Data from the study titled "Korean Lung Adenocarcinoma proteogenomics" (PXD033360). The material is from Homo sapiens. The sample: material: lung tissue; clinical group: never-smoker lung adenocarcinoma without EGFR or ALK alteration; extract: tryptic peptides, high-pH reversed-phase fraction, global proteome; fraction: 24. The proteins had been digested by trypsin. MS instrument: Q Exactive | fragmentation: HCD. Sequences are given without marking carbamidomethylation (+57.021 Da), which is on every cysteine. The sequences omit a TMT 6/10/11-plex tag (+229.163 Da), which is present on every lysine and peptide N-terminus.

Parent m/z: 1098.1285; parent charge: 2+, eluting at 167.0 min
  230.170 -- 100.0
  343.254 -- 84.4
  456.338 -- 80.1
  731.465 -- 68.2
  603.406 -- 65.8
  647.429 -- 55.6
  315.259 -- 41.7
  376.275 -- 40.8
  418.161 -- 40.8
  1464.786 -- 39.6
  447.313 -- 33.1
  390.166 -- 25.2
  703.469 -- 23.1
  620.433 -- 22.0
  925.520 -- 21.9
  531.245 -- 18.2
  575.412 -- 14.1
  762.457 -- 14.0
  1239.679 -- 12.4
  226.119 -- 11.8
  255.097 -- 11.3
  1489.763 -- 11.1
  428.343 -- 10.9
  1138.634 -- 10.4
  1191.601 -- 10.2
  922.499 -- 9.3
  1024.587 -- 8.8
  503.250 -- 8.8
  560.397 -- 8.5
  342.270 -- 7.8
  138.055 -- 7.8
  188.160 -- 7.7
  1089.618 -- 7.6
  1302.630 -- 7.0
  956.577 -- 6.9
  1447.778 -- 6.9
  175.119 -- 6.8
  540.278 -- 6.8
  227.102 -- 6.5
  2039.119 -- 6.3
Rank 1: ILFQPQTNVYDSLAK
Estimated confidence: 99%
Modifications: only the fixed ones; Chemical formula: C96[13C]8H165N21[15N]2O28; Monoisotopic mass: 2194.2403 Da; Error: +1.0 ppm; Intensity explained: 78%; Cleavages seen: 13 of 14; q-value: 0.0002; Taxon: Homo sapiens; Neutral mass: 2194.242 Da; Stretches of unproven order: P5-Q6
Matched peaks: 226.119 (int QP), 230.170 (intact tag), 315.259 (a1), 343.254 (b1), 376.275 (y1), 428.343 (a2), 447.313 (y2), 456.338 (b2), 540.278 (int PQTNV), 560.397 (y3), 575.412 (a3), 603.406 (b3), 647.429 (y4), 703.469 (a4), 731.465 (b4), 762.457 (y5), 925.520 (y6), 956.577 (b6), 1024.587 (y7), 1089.618 (precursor-17^2+), 1138.634 (y8), 1239.679 (y9), 1464.786 (y11)